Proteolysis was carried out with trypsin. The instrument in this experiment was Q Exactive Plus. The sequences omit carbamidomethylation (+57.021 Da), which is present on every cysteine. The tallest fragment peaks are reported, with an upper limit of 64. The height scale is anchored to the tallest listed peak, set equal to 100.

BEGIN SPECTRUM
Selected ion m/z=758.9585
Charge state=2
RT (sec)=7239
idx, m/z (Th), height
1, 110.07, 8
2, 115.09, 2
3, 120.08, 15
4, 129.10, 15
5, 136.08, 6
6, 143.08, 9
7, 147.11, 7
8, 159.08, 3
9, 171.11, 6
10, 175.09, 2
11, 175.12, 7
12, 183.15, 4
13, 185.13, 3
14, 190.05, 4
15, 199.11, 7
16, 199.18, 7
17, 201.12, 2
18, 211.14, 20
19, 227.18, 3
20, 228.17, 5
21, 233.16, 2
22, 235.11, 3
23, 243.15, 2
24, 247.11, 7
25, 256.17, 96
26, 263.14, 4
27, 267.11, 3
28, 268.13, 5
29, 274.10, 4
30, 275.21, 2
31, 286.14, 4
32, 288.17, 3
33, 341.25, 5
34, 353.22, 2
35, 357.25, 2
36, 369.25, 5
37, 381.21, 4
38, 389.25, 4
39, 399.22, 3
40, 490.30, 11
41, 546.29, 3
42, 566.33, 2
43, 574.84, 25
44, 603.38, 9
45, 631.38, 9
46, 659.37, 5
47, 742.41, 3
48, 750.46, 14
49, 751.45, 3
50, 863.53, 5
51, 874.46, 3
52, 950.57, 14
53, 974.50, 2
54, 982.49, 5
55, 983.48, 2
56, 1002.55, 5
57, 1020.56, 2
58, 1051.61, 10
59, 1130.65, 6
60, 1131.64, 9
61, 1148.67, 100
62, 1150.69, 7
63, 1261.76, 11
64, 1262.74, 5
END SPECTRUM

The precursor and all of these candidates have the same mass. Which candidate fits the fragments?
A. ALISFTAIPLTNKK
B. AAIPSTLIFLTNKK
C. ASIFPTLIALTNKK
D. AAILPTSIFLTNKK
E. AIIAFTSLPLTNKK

Candidate D. Matched b and y ions by option: 6 for A, 12 for B, 6 for C, 16 for D and 9 for E.

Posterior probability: 99%
Annotated peaks: 115.09 -> a(2); 120.08 -> F immonium; 129.10 -> y(1)-H2O; 143.08 -> b(2); 147.11 -> y(1); 171.11 -> internal PT-CO; 183.15 -> internal LP-CO; 185.13 -> internal AI; 199.11 -> internal PT; 199.18 -> internal IL-CO; 201.12 -> internal SI; 211.14 -> internal LP; 227.18 -> internal IL; 228.17 -> a(3); 243.15 -> internal NK; 256.17 -> b(3); 268.13 -> internal PTS-H2O; 275.21 -> y(2); 286.14 -> internal PTS; 341.25 -> a(4); 369.25 -> b(4); 389.25 -> y(3); 399.22 -> internal LPTS; 490.30 -> y(4); 546.29 -> internal PTSIF; 566.33 -> y(10)-NH3 2+; 574.84 -> y(10) 2+; 603.38 -> y(5); 631.38 -> y(11) 2+; 659.37 -> internal PTSIFL; 750.46 -> y(6); 863.53 -> y(7); 950.57 -> y(8); 1051.61 -> y(9); 1130.65 -> y(10)-H2O; 1131.64 -> y(10)-NH3; 1148.67 -> y(10); 1261.76 -> y(11)